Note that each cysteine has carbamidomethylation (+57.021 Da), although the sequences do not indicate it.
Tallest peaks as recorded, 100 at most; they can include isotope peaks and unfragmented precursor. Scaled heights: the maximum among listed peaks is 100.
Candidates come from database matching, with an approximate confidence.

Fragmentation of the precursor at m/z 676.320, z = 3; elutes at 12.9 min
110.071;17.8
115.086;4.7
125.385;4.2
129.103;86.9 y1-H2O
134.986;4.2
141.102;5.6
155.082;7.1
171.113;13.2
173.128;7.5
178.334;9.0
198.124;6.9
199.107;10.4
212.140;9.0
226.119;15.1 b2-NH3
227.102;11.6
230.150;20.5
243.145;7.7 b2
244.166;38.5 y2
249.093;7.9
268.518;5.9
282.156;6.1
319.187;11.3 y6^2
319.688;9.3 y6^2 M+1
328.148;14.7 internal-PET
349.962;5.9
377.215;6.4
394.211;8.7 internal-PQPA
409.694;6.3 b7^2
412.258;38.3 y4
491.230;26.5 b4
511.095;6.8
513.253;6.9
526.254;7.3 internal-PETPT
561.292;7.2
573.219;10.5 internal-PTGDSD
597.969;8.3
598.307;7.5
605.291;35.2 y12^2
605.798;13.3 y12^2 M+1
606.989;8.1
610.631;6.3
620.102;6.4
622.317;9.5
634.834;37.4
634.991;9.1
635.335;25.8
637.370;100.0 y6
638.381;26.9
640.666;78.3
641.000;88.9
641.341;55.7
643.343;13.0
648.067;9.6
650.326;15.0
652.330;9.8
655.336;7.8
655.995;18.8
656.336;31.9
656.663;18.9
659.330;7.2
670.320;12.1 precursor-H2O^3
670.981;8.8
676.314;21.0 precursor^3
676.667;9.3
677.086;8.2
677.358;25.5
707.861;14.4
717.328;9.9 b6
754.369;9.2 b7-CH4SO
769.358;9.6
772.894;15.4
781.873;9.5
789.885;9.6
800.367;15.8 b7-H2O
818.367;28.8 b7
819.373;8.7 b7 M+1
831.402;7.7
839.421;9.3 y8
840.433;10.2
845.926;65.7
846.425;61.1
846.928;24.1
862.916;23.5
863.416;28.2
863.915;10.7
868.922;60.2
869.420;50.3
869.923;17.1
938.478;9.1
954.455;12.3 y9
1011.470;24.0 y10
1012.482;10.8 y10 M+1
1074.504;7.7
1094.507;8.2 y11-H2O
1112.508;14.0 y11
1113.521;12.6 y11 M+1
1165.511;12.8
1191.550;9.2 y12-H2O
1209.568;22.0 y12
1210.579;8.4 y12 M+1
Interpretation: NKTM(ox)PETPTGDSDPQPAPK 0.99
Calculated monoisotopic mass: 2025.9313 Da; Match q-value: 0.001; From protein: Sperm protein associated with the nucleus on the X chromosome B1 (SPANXB1, Q9NS25); Position in protein: 28-46; Peptide ends: one end was not made by the enzyme

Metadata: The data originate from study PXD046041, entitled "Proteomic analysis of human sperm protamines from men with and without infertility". Sample organism: Homo sapiens. The sample: material: sperm; extract: acid-extracted protamines, gel bands of protamine 1 and 2. Proteins were proteolysed with trypsin. These spectra were measured on Orbitrap Fusion Lumos.